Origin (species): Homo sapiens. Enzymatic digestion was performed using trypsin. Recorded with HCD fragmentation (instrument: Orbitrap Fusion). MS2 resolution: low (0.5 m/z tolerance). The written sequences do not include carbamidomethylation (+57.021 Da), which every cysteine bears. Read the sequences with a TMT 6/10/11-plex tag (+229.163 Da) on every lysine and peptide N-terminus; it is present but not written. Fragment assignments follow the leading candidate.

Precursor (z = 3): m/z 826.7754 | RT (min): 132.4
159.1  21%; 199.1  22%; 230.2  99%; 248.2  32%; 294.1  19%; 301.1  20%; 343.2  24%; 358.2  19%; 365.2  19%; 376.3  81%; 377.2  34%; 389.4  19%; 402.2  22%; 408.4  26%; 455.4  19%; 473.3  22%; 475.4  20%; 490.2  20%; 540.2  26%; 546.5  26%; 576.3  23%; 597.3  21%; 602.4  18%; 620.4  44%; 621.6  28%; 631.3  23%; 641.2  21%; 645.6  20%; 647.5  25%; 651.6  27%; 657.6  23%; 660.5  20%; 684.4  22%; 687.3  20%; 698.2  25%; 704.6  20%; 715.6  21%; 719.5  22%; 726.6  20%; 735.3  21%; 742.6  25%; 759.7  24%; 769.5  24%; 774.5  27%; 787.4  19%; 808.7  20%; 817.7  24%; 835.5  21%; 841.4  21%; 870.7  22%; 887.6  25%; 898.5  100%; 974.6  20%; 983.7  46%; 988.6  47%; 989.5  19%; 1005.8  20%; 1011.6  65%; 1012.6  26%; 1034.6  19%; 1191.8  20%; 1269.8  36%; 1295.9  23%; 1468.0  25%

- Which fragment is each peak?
  b6 at 898.5; b7 at 1011.6; y9 at 988.6; y12 at 1269.8; b2 at 540.2; b7 isotope at 1012.6; y8 at 887.6; y14 at 1468.0; b3 at 597.3; b5 at 841.4; b16++ at 974.6; y6 at 660.5; y3 at 389.4; y9 isotope at 989.5

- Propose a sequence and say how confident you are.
    FYGEDGLPTPALTQVEAAITR, probability 99%

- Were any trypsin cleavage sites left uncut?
  There are none.